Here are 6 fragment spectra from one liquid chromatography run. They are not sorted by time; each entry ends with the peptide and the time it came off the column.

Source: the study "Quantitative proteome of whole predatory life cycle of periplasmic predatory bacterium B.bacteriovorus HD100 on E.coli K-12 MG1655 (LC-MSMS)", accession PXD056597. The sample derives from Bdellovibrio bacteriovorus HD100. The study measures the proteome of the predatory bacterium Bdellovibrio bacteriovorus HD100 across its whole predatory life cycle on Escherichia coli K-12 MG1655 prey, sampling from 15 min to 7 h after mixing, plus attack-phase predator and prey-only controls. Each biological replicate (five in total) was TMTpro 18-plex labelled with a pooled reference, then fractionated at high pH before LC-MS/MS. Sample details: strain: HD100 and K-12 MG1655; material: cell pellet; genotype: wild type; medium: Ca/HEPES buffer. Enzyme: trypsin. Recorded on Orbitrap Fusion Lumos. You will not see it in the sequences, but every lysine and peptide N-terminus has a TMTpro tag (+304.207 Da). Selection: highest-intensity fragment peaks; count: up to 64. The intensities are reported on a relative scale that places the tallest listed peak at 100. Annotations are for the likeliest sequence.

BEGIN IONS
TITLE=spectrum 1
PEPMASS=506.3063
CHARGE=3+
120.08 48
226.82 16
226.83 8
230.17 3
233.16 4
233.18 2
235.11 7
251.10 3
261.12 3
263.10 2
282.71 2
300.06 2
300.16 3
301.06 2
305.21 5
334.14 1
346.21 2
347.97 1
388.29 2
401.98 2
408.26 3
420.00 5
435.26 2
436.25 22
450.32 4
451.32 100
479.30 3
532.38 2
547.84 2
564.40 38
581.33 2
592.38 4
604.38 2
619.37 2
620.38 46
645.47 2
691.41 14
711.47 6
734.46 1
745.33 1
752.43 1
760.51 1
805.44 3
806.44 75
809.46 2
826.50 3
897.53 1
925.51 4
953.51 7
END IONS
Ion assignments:
451.32 y1 +K
564.40 y2 +L
282.71 y2(2+)
711.47 y3 +F
826.50 y4 +D
897.53 y5 +A
436.25 b1 +M
620.38 b3 +AI
691.41 b4 +A
806.44 b5 +D
953.51 b6 +F
408.26 a1
479.30 a2
592.38 a3
925.51 a6
235.11 int DF-CO
263.10 int DF
300.16 int IAD
334.14 int ADF
120.08 imm(F)
305.21 intact tag
Sequence: MAIADFLK (confidence 99%)
tR = 86.8 min

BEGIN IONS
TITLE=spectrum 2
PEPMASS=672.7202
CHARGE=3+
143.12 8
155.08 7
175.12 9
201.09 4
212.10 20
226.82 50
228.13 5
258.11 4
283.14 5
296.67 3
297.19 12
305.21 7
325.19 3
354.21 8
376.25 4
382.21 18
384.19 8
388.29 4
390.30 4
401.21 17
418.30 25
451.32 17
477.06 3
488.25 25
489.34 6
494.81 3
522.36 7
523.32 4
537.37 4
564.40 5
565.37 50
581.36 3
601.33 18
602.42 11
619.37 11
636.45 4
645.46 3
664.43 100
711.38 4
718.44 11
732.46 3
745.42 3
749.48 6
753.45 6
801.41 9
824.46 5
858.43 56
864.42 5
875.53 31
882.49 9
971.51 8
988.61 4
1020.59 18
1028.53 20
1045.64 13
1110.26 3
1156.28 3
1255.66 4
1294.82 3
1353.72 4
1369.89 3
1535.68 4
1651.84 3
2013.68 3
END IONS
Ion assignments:
175.12 y1 +R
401.21 y3 +PE
488.25 y4 +S
601.33 y5 +L
801.41 y7 +EA
858.43 y8 +G
971.51 y9 +L
1028.53 y10 +G
1255.66 y13 +GGL
418.30 b1 +L
565.37 b2 +F
664.43 b3 +V
875.53 b6 +PGG
988.61 b7 +L
1045.64 b8 +G
384.19 y3-NH3
390.30 a1
537.37 a2
155.08 int PG
201.09 int EA
212.10 int PGG
228.13 int GGL
258.11 int GEA
325.19 int PGGL
382.21 int PGGLG
305.21 intact tag
Sequence: LFVPGGLGLGEALSPER (confidence 99%)
tR = 88.5 min

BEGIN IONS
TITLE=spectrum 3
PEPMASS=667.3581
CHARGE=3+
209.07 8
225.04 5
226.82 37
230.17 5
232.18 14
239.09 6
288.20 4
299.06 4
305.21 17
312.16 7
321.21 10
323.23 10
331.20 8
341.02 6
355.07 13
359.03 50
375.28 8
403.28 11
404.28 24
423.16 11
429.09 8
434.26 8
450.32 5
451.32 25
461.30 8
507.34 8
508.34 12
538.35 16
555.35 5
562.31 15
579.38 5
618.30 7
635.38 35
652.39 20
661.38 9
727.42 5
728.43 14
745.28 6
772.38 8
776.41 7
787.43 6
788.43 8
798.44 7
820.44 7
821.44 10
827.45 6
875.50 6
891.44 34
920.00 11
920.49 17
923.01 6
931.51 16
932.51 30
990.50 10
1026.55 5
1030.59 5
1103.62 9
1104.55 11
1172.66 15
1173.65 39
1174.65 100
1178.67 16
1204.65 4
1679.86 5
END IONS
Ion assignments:
451.32 y1 +K
538.35 y2 +S
652.39 y3 +N
434.26 b1 +E
562.31 b2 +Q
661.38 b3 +V
776.41 b4 +D
891.44 b5 +D
990.50 b6 +V
1104.55 b7 +N
305.21 intact tag
Sequence: EQVDDVNMLNSK (confidence 99%)
tR = 61.2 min

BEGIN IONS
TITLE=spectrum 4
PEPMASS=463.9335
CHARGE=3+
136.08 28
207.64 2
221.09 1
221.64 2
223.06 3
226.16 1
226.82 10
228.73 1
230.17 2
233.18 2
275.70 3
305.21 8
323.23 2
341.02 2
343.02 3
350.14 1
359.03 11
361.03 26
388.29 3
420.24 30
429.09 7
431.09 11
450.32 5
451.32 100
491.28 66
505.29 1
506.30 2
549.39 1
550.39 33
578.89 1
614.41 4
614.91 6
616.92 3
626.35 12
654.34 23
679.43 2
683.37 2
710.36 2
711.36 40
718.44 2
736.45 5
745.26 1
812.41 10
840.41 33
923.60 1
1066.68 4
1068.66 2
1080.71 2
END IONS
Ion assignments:
451.32 y1 +K
226.16 y1(2+)
550.39 y2 +V
275.70 y2(2+)
679.43 y3 +E
736.45 y4 +G
420.24 b1 +D
491.28 b2 +A
654.34 b3 +Y
711.36 b4 +G
840.41 b5 +E
718.44 y4-H2O
626.35 a3
683.37 a4
812.41 a5
221.09 int YG
350.14 int YGE
136.08 imm(Y)
305.21 intact tag
Sequence: DAYGEVK (confidence 99%)
tR = 46.8 min

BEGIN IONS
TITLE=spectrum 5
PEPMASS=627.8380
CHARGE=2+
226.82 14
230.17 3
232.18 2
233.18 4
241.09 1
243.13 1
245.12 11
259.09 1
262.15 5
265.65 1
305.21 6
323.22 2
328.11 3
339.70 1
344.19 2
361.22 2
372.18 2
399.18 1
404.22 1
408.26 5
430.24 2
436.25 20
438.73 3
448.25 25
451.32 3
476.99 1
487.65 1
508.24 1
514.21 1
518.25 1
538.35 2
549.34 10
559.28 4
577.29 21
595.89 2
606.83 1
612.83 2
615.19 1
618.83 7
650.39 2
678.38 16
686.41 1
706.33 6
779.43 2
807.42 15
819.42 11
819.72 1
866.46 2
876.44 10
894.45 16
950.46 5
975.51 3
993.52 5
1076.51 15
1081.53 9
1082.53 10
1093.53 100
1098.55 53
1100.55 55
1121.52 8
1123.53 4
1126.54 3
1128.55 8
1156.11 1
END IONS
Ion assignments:
262.15 y2 +SR
361.22 y3 +V
448.25 y4 +S
577.29 y5 +E
706.33 y6 +E
819.42 y7 +I
436.25 b1 +M
549.34 b2 +I
678.38 b3 +E
807.42 b4 +E
894.45 b5 +S
993.52 b6 +V
245.12 y2-NH3
344.19 y3-NH3
430.24 y4-H2O
559.28 y5-H2O
876.44 b5-H2O
975.51 b6-H2O
408.26 a1
650.39 a3
779.43 a4
866.46 a5
618.83 p-H2O(2+)
372.18 int IEE
305.21 intact tag
Sequence: MIEESVSR (confidence 99%)
tR = 48.5 min

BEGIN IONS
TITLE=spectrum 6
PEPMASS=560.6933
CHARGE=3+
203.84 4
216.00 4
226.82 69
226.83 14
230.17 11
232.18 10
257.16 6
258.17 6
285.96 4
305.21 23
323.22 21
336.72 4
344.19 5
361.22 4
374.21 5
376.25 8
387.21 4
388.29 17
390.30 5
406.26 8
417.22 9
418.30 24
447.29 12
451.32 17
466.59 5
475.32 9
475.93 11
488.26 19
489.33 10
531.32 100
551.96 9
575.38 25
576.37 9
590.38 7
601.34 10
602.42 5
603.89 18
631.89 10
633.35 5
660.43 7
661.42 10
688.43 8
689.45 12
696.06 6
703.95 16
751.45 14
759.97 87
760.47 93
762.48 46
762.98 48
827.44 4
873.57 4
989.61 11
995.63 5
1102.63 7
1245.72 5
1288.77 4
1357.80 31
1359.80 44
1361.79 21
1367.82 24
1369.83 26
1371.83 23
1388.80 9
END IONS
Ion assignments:
361.22 y3 +SVR
531.32 y5 +GL
631.89 y9(2+)
418.30 b1 +L
489.33 b2 +A
602.42 b3 +L
575.38 b5(2+) +KD
603.89 b6(2+) +G
660.43 b7(2+) +L
703.95 b8(2+) +S
257.16 y2-NH3
344.19 y3-NH3
390.30 a1
661.42 int LKD
305.21 intact tag
Sequence: LALKDGLSVR (confidence 99%)
tR = 65.7 min